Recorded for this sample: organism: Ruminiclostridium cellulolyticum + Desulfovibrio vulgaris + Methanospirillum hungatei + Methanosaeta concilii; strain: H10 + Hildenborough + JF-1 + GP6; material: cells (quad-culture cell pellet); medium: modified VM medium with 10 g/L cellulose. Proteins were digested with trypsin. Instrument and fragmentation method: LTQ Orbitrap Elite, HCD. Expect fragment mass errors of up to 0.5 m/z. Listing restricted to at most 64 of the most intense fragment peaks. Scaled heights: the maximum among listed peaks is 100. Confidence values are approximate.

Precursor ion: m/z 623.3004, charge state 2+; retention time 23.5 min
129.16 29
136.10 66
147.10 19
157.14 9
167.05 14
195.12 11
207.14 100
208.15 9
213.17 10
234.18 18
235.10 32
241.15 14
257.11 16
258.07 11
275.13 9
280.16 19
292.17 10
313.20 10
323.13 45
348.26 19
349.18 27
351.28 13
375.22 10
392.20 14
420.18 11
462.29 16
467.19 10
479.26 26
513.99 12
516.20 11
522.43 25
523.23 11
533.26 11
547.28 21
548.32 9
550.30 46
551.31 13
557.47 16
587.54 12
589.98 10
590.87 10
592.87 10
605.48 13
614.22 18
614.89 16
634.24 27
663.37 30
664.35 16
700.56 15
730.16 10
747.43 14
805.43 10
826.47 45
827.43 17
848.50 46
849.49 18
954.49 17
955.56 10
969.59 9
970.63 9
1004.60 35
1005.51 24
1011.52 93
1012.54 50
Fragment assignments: 147.10: y1 +K, 234.18: y2 +S, 348.26: y3 +N, 479.26: y4 +M, 550.30: y5 +A, 663.37: y6 +I, 826.47: y7 +Y, 954.49: y9 +GA, 1011.52: y10 +G, 235.10: b2 +AY, 292.17: b3 +G, 349.18: b4 +G, 420.18: b5 +A, 129.16: y1-H2O, 533.26: y5-NH3, 207.14: a2, 392.20: a5, 614.22: parent-H2O^2+, 136.10: Y immonium, 551.31: y5 isotope, 664.35: y6 isotope, 827.43: y7 isotope, 955.56: y9 isotope
First choice: AYGGAYIAMNSK
P(correct): 99%
Chemical formula: C55H84N14O17S
Error: +0.2 ppm
Share of listed intensity explained: 51%
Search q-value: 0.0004
From protein: Carboxyl transferase (Ccel_1738, B8I2U6)
Organism: Ruminiclostridium cellulolyticum